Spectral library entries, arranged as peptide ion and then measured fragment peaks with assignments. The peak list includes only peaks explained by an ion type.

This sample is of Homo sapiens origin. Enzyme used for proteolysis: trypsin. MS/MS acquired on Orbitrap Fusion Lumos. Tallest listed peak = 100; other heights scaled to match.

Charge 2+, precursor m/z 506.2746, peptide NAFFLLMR
897.496 9 = y7
826.463 100 = y6
679.395 83 = y5
532.328 40 = y4
419.243 30 = y3
333.155 29 = b3
306.158 8 = y2
289.133 6 = y2-NH3
186.086 24 = b2
175.118 19 = y1
158.092 70 = a2
120.080 73 = imm F
Probability correct: 99%

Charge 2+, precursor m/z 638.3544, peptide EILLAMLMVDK
1033.575 50 = y9
920.499 42 = y8
807.408 94 = y7
736.374 33 = y6
605.338 21 = y5
492.246 28 = y4
361.206 16 = y3
356.215 17 = b3
338.209 13 = b3-H2O
262.141 14 = y2
243.133 51 = b2
227.175 54 = int IL
215.139 100 = a2
199.180 47 = int IL-CO
147.112 11 = y1
130.084 10 = y1-NH3
129.102 22 = y1-H2O
Probability correct: 99%

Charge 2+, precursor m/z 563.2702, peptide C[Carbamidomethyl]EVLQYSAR
965.504 13 = y8
948.486 4 = y8-NH3
947.489 3 = y8-H2O
836.460 92 = y7
737.393 100 = y6
720.365 4 = y6-NH3
630.286 2 = b5
624.309 56 = y5
607.286 10 = y5-NH3
606.298 5 = y5-H2O
554.265 7 = p-H2O^2+
502.235 4 = b4
496.251 40 = y4
479.224 2 = y4-NH3
389.149 44 = b3
371.138 6 = b3-H2O
361.154 9 = a3
341.220 2 = int VLQ
333.188 15 = y3
316.159 2 = y3-NH3
290.080 85 = b2
272.070 7 = b2-H2O
262.085 48 = a2
246.156 4 = y2
242.149 6 = int LQ
213.160 2 = int VL
185.165 3 = int VL-CO
175.119 11 = y1
134.044 4 = a1 iso1
133.043 16 = a1
Probability correct: 99%